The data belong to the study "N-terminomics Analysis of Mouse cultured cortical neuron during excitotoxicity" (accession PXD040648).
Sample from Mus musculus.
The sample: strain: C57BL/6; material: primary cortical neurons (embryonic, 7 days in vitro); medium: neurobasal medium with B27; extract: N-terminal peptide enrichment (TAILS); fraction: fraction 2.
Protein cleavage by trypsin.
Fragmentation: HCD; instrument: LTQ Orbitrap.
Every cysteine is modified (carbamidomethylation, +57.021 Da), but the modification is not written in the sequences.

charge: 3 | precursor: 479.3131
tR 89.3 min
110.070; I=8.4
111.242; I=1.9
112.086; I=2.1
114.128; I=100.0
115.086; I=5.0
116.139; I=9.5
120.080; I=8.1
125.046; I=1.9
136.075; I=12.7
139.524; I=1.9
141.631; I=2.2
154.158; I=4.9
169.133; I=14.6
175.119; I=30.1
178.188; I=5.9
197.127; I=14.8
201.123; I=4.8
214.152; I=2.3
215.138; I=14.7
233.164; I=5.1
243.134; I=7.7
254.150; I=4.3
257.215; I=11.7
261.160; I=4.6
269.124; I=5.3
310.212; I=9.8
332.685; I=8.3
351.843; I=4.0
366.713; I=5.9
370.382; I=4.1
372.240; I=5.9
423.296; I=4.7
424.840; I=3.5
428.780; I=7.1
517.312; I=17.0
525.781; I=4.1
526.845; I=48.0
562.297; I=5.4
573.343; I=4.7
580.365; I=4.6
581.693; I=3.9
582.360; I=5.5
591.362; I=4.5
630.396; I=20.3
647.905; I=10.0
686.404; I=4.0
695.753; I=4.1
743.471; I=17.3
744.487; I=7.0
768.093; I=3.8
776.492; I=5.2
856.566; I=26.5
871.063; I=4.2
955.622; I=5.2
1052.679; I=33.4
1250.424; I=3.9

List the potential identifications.
1. (me2)-LLEPVLLLGK(me2)ER - strong

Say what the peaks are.
112.086 (R-17 immonium); 114.128 (a1); 169.133 (internal PV-28); 175.119 (y1); 197.127 (internal PV); 214.152 (internal GK(me2)); 215.138 (internal LE-28); 243.134 (internal LE); 310.212 (internal PVL); 372.240 (y6^2+); 423.296 (internal PVLL); 428.780 (y7^2+); 517.312 (y4); 526.845 (y9^2+); 580.365 (b5); 582.360 (y10-18^2+); 591.362 (y10^2+); 630.396 (y5); 647.905 (y11^2+); 743.471 (y6); 856.566 (y7); 955.622 (y8); 1052.679 (y9)